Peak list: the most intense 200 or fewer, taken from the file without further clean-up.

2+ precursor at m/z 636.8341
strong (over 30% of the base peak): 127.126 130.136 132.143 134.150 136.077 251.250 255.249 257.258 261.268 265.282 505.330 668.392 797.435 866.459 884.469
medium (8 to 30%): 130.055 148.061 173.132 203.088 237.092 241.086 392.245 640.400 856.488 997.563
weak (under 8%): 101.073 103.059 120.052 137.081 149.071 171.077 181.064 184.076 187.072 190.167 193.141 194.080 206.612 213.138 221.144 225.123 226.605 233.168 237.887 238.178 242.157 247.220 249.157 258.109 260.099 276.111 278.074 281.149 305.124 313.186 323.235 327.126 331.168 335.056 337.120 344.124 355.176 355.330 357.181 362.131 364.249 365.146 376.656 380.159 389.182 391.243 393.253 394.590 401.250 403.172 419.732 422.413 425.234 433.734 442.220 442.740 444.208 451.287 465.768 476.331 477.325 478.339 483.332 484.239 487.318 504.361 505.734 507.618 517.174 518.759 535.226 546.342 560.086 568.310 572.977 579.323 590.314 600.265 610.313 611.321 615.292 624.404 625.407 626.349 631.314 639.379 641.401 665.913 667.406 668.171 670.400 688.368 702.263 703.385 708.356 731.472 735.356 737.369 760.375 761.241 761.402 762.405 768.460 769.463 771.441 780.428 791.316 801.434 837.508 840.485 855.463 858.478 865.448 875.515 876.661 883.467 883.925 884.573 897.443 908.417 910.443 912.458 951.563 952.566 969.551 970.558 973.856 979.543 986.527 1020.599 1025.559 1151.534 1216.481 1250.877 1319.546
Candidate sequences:
  [TMTpro]-SLYESIQE (confidence 99%)
Molecular formula: C50[13C]7H90N10[15N]2O20
Intensity explained: 52%
Bond coverage: 6 of 7
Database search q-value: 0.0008
Measured neutral mass: 1271.654 Da
Annotation: reporter = 127.126, reporter = 130.136, reporter = 132.143, reporter = 134.150, imm(Y) = 136.077, imm(Y) isotope = 137.081, y1 = 148.061, y2-H2O = 258.109, a1 = 364.249, b1 = 392.245, b2-H2O = 487.318, b2 = 505.330, a3 = 640.400, a3 isotope = 641.401, b3 = 668.392, b4 = 797.435, b5-H2O = 866.459, b5 = 884.469, b6-H2O = 979.543

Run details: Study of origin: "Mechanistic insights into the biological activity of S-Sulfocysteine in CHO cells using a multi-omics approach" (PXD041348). The sample analysed here came from Cricetulus griseus. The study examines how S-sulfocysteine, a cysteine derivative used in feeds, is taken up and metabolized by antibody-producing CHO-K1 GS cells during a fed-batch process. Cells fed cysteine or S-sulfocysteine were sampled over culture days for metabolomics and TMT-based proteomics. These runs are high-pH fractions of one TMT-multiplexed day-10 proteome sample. Conditions of this sample: run type: fraction series; strain: CHO-K1 GS; material: cells; extract: tryptic peptides, high pH reversed-phase fraction; fraction: fraction 1. Protease: trypsin. The mass spectrometer was timsTOF Pro.